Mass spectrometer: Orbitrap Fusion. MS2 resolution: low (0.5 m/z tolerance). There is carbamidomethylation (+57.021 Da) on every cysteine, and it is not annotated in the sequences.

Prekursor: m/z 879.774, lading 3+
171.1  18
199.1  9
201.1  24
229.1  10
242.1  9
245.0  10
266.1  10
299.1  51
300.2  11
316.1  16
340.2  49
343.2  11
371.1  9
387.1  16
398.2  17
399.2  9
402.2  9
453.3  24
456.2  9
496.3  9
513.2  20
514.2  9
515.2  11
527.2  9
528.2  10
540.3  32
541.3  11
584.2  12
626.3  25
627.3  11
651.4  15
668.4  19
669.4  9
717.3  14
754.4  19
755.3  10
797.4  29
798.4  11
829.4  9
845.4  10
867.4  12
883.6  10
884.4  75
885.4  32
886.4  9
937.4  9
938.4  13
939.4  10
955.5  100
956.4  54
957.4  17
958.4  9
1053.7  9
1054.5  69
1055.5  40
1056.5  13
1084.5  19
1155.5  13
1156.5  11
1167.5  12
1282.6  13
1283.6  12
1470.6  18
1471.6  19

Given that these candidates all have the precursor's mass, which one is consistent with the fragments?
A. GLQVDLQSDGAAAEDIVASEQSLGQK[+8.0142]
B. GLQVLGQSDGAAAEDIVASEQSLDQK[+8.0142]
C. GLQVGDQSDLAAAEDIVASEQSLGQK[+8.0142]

A, peptide GLQVDLQSDGAAAEDIVASEQSLGQK[+8.0142]. Matched b and y ions: 22 for A, 4 for B and 19 for C.

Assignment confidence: firm, 99%
Ion assignments: 340.2: y3, 453.3: y4, 540.3: y5, 668.4: y6, 797.4: y7, 884.4: y8, 955.5: y9, 1054.5: y10, 1167.5: y11, 1282.6: y12, 171.1: b2, 299.1: b3, 398.2: b4, 513.2: b5, 626.3: b6, 754.4: b7, 1084.5: b11, 1155.5: b12, 1470.6: b15, 266.1: y2-NH3, 651.4: y6-NH3, 867.4: y8-NH3, 937.4: y9-H2O, 496.3: b5-NH3, 938.4: b9-H2O or y9-NH3, 514.2: b5+i, 541.3: y5+i, 627.3: b6+i, 669.4: y6+i, 755.3: b7+i, 798.4: y7+i, 885.4: y8+i, 1055.5: y10+i, 1156.5: b12+i, 1283.6: y12+i, 1471.6: b15+i